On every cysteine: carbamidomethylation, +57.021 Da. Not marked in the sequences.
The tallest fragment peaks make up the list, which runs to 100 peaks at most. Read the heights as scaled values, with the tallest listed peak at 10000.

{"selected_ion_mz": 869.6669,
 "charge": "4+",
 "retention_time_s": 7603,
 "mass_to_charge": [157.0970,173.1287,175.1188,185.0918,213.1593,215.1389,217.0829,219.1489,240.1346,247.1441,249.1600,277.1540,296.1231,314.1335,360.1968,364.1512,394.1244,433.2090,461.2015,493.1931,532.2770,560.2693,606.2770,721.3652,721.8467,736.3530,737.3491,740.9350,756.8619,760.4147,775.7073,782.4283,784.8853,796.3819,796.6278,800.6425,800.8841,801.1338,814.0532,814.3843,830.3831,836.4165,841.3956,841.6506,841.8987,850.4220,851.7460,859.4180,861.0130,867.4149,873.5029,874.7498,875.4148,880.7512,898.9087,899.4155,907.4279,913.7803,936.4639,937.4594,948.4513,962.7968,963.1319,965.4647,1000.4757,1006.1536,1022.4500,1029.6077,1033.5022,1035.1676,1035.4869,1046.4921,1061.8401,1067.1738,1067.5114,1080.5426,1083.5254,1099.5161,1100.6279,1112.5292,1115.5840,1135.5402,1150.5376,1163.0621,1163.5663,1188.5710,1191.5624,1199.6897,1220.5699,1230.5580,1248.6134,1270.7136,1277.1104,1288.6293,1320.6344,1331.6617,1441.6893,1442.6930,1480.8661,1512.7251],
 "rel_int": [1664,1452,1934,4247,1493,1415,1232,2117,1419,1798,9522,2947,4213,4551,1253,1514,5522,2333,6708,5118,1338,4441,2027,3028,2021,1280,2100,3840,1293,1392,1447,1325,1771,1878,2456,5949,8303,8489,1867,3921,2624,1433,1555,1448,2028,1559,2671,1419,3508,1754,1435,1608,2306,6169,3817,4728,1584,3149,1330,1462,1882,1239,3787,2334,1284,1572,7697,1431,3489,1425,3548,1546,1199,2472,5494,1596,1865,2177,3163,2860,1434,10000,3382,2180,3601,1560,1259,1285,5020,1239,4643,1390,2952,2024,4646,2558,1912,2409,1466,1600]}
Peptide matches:
1. IYPSEFVSLDTGTGLVHM(+15.99)APGHGQEDYVVGQR: very high, 99%
PTMs: oxidation on M18; Molecular formula: C153H231N41O50S; Calculated mass: 3474.6514 Da; Error: -3.7 ppm; Intensity explained: 47%; Bond coverage: 20 of 31; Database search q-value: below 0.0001; From protein: Isoleucine--tRNA ligase (ileS, O66651); Location: 330-361; Order not shown by the fragments: P3-E5, G12-T13, G14-L15, P20-H22, G23-Q24, D26-V29, G30-Q31
Peak annotations: 175.1188 is y1, 249.1600 is a2, 277.1540 is b2, 296.1231 is internal PSE-H2O, 314.1335 is internal PSE, 360.1968 is y3, 364.1512 is internal SEF, 461.2015 is internal PSEF, 560.2693 is internal PSEFV, 737.3491 is b6, 756.8619 is y14^2+, 775.7073 is y22^3+, 814.0532 is y23^3+, 814.3843 is y23^3+ isotope, 830.3831 is y15^2+, 836.4165 is b7, 841.3956 is y31^4+, 841.6506 is y31^4+ isotope, 841.8987 is y31^4+ 2nd isotope, 851.7460 is y24^3+, 880.7512 is b25^3+, 898.9087 is y16^2+, 899.4155 is y16^2+ isotope, 913.7803 is y26^3+, 948.4513 is y17^2+, 962.7968 is y27^3+, 963.1319 is y27^3+ isotope, 965.4647 is y8, 1033.5022 is y19^2+, 1067.1738 is y30^3+, 1067.5114 is y30^3+ isotope, 1112.5292 is y21^2+, 1150.5376 is y10, 1163.0621 is y22^2+, 1163.5663 is b22^2+, 1188.5710 is y23-CH4SO^2+, 1220.5699 is y23^2+, 1277.1104 is y24^2+, 1320.6344 is b25^2+, 1441.6893 is y13, 1442.6930 is y13 isotope, 1512.7251 is y14
Probably mixed in: EKPLAVAGVIGGLESGIK (2+, m/z 869.51): 760.4147 is y8, 873.5029 is y9, 1100.6279 is y12, 1480.8661 is y16

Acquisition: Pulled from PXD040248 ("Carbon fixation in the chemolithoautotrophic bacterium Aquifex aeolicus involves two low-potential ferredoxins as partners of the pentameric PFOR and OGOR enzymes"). The sample was sourced from Aquifex aeolicus. Digested with trypsin. Fragmentation by HCD; spectra measured on Q Exactive.